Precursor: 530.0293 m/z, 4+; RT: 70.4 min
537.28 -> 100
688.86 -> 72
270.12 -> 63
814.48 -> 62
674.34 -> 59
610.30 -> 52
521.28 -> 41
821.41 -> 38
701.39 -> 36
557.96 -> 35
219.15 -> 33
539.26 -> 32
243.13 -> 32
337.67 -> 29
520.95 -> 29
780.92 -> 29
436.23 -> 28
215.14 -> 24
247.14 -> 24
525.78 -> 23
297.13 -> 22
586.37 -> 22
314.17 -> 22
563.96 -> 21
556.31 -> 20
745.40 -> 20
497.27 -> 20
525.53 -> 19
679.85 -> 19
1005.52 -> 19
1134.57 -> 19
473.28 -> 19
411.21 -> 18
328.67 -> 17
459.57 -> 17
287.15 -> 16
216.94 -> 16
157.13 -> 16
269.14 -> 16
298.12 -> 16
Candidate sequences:
- QWLEALGGKEALFHTFNR 99%
Theoretical neutral mass: 2116.0854 Da
Precursor mass error: +1.3 ppm
Matched intensity: 71%
Cleavages seen: 10 of 17
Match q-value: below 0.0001
From protein: Rho GTPase-activating protein 10 (Arhgap10, Q6Y5D8)
Protein positions: 362-379
Taxon: Mus musculus
Labelled peaks: y3 436.23, y4 537.28, y4^2+ 269.14, y5 674.34, y5^2+ 337.67, y6 821.41, y6^2+ 411.21, y8 1005.52, y9 1134.57, y12^2+ 688.86, y12^3+ 459.57, y13^2+ 745.40, y13^3+ 497.27, y14^2+ 780.92, y14^3+ 520.95, y15^3+ 563.96, y5-H2O^2+ 328.67, y12-H2O^2+ 679.85, b2-H2O 297.13, b2-NH3 298.12, b4-H2O 539.26, b5-H2O 610.30, a2 287.15, precursor-H2O^4+ 525.53, precursor-NH3^4+ 525.78, LE-CO internal 215.14, LE internal 243.13, LEA internal 314.17, y14^3+ isotope 521.28

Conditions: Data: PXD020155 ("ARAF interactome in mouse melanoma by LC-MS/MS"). The sample under study is from Mus musculus. Recorded for this sample: strain: NRAS-mutated mouse melanoma cells; material: cultured melanoma cells; medium: HAM F-12 with 10% fetal bovine serum; extract: anti-ARAF immunoprecipitation, on-bead tryptic digest. Digestion enzyme: trypsin. Instrument and fragmentation method: Q Exactive HF-X, HCD.